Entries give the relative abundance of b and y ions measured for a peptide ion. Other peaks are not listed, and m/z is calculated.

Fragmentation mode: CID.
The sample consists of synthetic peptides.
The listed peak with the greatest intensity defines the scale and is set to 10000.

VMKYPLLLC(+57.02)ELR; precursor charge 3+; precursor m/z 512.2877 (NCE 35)
> 175.119|300 = y1
> 231.116|600 = b2
> 288.203|1000 = y2
> 289.142|1600 = y4^2
> 310.167|200 = b5^2
> 345.684|6099 = y5^2
> 359.211|500 = b3
> 366.709|1700 = b6^2
> 402.226|2200 = y6^2
> 417.246|2100 = y3
> 423.251|5400 = b7^2
> 479.793|5898 = b8^2
> 522.274|300 = b4
> 559.809|700 = b9^2
> 577.276|10000 = y4
> 588.826|600 = y9^2
> 619.327|400 = b5
> 624.330|500 = b10^2
> 652.873|6699 = y10^2
> 680.872|500 = b11^2
> 690.360|6099 = y5
> 718.394|2400 = y11^2
> 732.411|2100 = b6
> 803.444|1700 = y6
> 845.495|3301 = b7
> 958.579|600 = b8

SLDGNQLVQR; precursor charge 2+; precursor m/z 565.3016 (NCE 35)
> 175.119|1700 = y1
> 201.123|2700 = b2
> 303.178|8901 = y2
> 316.150|1899 = b3
> 373.172|300 = b4
> 379.219|200 = y6^2
> 402.246|8398 = y3
> 407.730|100 = y7^2
> 465.244|8701 = y8^2
> 487.215|900 = b5
> 515.330|5498 = y4
> 521.786|700 = y9^2
> 615.273|1100 = b6
> 643.389|3201 = y5
> 728.357|1600 = b7
> 757.432|1400 = y6
> 814.453|4600 = y7
> 827.426|2100 = b8
> 929.480|10000 = y8
> 955.484|1600 = b9

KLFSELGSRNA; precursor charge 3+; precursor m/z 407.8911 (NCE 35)
> 204.098|100 = y2
> 224.119|300 = y4^2
> 242.186|300 = b2
> 252.630|3000 = y5^2
> 303.168|900 = b5^2
> 309.172|2500 = y6^2
> 359.710|3999 = b6^2
> 360.199|2500 = y3
> 373.693|300 = y7^2
> 388.221|2900 = b7^2
> 389.255|1400 = b3
> 417.209|200 = y8^2
> 431.737|400 = b8^2
> 447.231|2100 = y4
> 476.287|400 = b4
> 490.743|600 = y9^2
> 504.252|8398 = y5
> 509.788|600 = b9^2
> 547.285|900 = y10^2
> 566.809|1400 = b10^2
> 605.329|10000 = b5
> 617.337|400 = y6
> 718.413|1801 = b6
> 775.435|100 = b7

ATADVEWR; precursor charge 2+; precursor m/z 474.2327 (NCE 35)
> 173.092|2619 = b2
> 175.119|238 = y1
> 244.129|238 = b3
> 359.156|1667 = b4
> 361.198|3096 = y2
> 388.190|1905 = y6^2
> 438.714|1905 = y7^2
> 458.225|3334 = b5
> 490.241|5952 = y3
> 587.267|1429 = b6
> 589.309|2619 = y4
> 704.336|4048 = y5
> 775.373|10000 = y6

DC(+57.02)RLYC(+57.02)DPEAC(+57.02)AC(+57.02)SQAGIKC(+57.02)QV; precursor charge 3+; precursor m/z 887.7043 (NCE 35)
> 388.210|200 = y7^2
> 406.175|500 = y3
> 432.166|200 = b3
> 534.270|2800 = y4
> 545.250|100 = b4
> 605.237|100 = b9^2
> 640.755|300 = b10^2
> 647.354|300 = y5
> 691.305|300 = y12^2
> 704.376|1300 = y6
> 708.313|400 = b5
> 720.771|500 = b11^2
> 726.823|200 = y13^2
> 756.289|600 = b12^2
> 775.413|1000 = y7
> 836.305|800 = b13^2
> 839.871|900 = y15^2
> 868.344|400 = b6
> 879.821|200 = b14^2
> 943.850|1200 = b15^2
> 977.400|200 = y17^2
> 979.368|2300 = b16^2
> 983.371|800 = b7
> 990.504|300 = y9
> 1007.879|1200 = b17^2
> 1058.931|100 = y18^2
> 1064.421|10000 = b18^2
> 1128.469|2200 = b19^2
> 1150.534|300 = y10
> 1208.484|1100 = b20^2
> 1209.466|900 = b9
> 1221.571|200 = y11
> 1272.513|400 = b21^2
> 1273.539|200 = y21^2
> 1280.503|300 = b10
> 1511.571|100 = b12

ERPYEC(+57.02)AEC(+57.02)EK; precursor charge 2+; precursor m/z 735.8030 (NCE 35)
> 276.155|500 = y2
> 286.151|1400 = b2
> 418.174|300 = b6^2
> 436.186|2300 = y3
> 453.692|100 = b7^2
> 518.214|600 = b8^2
> 546.267|600 = b4
> 565.229|800 = y4
> 593.231|1400 = y9^2
> 598.229|300 = b9^2
> 636.266|600 = y5
> 662.750|700 = b10^2
> 671.282|10000 = y10^2
> 675.310|1801 = b5
> 796.296|2200 = y6
> 835.340|600 = b6
> 906.377|1600 = b7
> 925.339|600 = y7
> 1035.420|4900 = b8
> 1088.402|200 = y8
> 1185.455|5498 = y9
> 1195.451|1700 = b9
> 1324.493|3301 = b10

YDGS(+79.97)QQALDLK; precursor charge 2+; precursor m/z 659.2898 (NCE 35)
> 260.197|3201 = y2
> 279.098|1100 = b2
> 280.176|400 = y5^2
> 336.119|600 = b3
> 344.205|400 = y6^2
> 375.224|4099 = y3
> 488.308|3101 = y4
> 491.734|600 = y8^2
> 503.117|900 = b4
> 559.345|3101 = y5
> 577.758|900 = y10^2
> 631.176|10000 = b5
> 687.404|1300 = y6
> 759.234|900 = b6
> 815.462|1400 = y7
> 830.272|600 = b7
> 943.356|1100 = b8
> 982.461|400 = y8
> 1039.482|1100 = y9
> 1058.383|3201 = b9
> 1154.509|800 = y10
> 1171.467|400 = b10

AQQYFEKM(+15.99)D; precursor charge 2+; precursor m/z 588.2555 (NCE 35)
> 200.103|2808 = b2
> 281.080|2456 = y2
> 328.162|2632 = b3
> 343.147|702 = y5^2
> 409.175|5439 = y3
> 424.678|877 = y6^2
> 448.219|1228 = b7^2
> 488.708|2106 = y7^2
> 491.225|2983 = b4
> 521.737|6841 = b8^2
> 538.218|4561 = y4
> 552.737|2456 = y8^2
> 638.293|3157 = b5
> 685.286|7544 = y5
> 767.336|4912 = b6
> 848.349|8423 = y6
> 895.431|5264 = b7
> 976.408|10000 = y7

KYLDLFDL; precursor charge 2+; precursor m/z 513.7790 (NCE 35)
> 247.129|5000 = y2
> 292.166|400 = b2
> 394.197|4099 = y3
> 405.250|2600 = b3
> 448.232|2400 = b7^2
> 507.281|900 = y4
> 520.277|900 = b4
> 622.308|2200 = y5
> 633.361|4700 = b5
> 735.392|200 = y6
> 780.429|10000 = b6
> 895.456|8599 = b7

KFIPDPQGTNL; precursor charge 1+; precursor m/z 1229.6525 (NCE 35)
> 601.334|1801 = b5
> 629.325|10000 = y6
> 744.352|100 = y7
> 826.446|600 = b7
> 841.405|6499 = y8
> 883.467|400 = b8
> 954.489|1700 = y9
> 984.515|900 = b9
> 1098.558|2100 = b10
> 1101.557|600 = y10

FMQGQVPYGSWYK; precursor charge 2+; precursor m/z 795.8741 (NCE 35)
> 279.116|300 = b2
> 310.176|400 = y2
> 402.190|200 = y6^2
> 407.175|400 = b3
> 450.716|200 = y7^2
> 464.196|200 = b4
> 496.255|700 = y3
> 500.250|300 = y8^2
> 564.280|300 = y9^2
> 583.287|600 = y4
> 592.255|800 = b5
> 640.309|700 = y5
> 656.820|1400 = y11^2
> 691.323|2700 = b6
> 722.340|900 = y12^2
> 788.376|300 = b7
> 803.372|300 = y6
> 900.425|10000 = y7
> 951.439|400 = b8
> 999.493|1899 = y8
> 1008.461|300 = b9
> 1095.493|500 = b10
> 1127.552|500 = y9
> 1184.573|1400 = y10
> 1281.572|300 = b11
> 1312.632|600 = y11
> 1443.673|300 = y12
> 1444.635|500 = b12

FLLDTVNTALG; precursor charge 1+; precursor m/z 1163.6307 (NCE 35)
> 489.271|100 = b4
> 590.318|100 = b5
> 689.387|700 = b6
> 803.430|300 = b7
> 904.477|1300 = b8
> 975.515|4900 = b9
> 1088.599|10000 = b10

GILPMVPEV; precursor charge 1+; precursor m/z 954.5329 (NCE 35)
> 344.182|900 = y3
> 443.250|200 = y4
> 512.290|300 = b5
> 611.359|10000 = b6
> 671.343|3401 = y6
> 784.427|800 = y7
> 837.454|400 = b8